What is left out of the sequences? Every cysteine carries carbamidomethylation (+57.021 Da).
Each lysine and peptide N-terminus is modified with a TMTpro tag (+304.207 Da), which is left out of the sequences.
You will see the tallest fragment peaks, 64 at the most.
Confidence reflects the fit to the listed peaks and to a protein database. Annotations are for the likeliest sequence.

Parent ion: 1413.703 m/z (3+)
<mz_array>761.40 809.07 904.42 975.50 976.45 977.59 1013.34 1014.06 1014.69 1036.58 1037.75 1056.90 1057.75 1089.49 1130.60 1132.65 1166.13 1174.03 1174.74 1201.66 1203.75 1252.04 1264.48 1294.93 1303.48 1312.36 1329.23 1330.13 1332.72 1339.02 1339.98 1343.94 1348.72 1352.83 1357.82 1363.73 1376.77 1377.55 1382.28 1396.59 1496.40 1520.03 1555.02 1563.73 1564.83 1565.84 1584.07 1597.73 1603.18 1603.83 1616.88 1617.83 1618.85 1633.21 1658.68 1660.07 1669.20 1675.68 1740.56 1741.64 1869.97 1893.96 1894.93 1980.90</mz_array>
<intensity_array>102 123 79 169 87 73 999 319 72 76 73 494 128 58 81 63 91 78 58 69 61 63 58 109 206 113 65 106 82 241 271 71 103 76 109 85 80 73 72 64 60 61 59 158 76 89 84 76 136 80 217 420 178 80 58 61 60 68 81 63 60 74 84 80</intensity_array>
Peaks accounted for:
  904.42 y8
  975.50 y9
  1201.66 y11
  1348.72 y12
  1616.88 y15
  809.07 y15 2+
  1013.34 y19 2+
  1056.90 y20 2+
  1339.02 y25 2+
  1496.40 y28 2+
  761.40 b4
  1036.58 b7
  1363.73 b10
  1563.73 b12
  1893.96 b15
  1980.90 b16
  1312.36 b22 2+
  1740.56 b31 2+
  1330.13 y25-NH3 2+ or y25-H2O 2+
  976.45 y9 iso1
  1564.83 b12 iso1
  1894.93 b15 iso1
Interpretation: DIEVTSSPDDSIGCLSFSPPTLPGNFLIAGSWANDVR, probability 0.90
Mods: only the fixed ones
Molecular formula: C181[13C]7H289N45[15N]2O62S
Theoretical neutral mass: 4238.0802 Da
Intensity explained: 47%
Cleavages seen: 15 of 36
From protein: mRNA export factor RAE1 (RAE1, P78406)
Residues: 31-67
Precursor neutral mass: 4238.087 Da
Residues the ladder does not order: D1-V4, T5-S7, P8-D9, S11-I12, G13-L15, P19-L22, P23-N25, G30-S31, W32-R37

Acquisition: Taxonomy: Homo sapiens. Conditions of this sample: material: retina (macular punch inferior to fovea); mixed in multiplex: post-mortem interval 12 h and 18 h, 7 donors; fraction: high pH fraction 29% acetonitrile. Digestion: trypsin. The measurements used Orbitrap Eclipse as the mass spectrometer and CID for fragmentation. The fragment scans are low resolution (about ±0.5 m/z).